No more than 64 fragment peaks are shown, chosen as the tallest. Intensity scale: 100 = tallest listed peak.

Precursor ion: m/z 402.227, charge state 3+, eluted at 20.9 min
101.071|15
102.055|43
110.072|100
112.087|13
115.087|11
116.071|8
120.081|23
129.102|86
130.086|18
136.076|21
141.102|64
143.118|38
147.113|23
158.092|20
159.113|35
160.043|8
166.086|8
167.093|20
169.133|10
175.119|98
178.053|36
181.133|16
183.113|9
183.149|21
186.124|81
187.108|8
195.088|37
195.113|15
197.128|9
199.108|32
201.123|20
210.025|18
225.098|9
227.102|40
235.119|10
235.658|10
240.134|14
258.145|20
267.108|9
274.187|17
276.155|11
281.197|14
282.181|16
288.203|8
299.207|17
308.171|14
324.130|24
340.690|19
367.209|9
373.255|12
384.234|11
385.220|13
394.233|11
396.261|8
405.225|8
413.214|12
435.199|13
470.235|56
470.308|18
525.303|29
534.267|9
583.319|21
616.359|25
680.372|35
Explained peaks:
| m/z | ion |
|---|---|
| 147.113 | y1 +K |
| 276.155 | y2 +E |
| 413.214 | y3 +H |
| 470.235 | y4 +G |
| 583.319 | y5 +I |
| 680.372 | y6 +P |
| 340.690 | y6^2 |
| 186.124 | b1 +[+57.0215]-K |
| 299.207 | b2 +L |
| 396.261 | b3 +P |
| 525.303 | b4 +E |
| 129.102 | y1-H2O |
| 130.086 | y1-NH3 |
| 258.145 | y2-H2O |
| 281.197 | b2-H2O |
| 282.181 | b2-NH3 |
| 141.102 | b2-H2O^2 |
| 308.171 | internal IGH |
| 324.130 | internal GHE |
| 405.225 | internal PIGH |
| 534.267 | internal PIGHE |
| 102.055 | E immonium |
| 110.072 | H immonium |
Peptide candidates:
#1 [+57.0215]-KLPEPIGHEK [70%]
#2 K[+57.0215]LPEPIGHEK [20%]
Too few site-determining ions to place the modification firmly.
Observed mass: 1203.659 Da

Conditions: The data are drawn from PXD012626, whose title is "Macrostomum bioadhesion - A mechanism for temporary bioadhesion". The material is from Macrostomum lignano. Conditions of this sample: strain: DV1; material: adhesive footprints. Proteins were digested with trypsin. Which instrument and fragmentation? Q Exactive and HCD.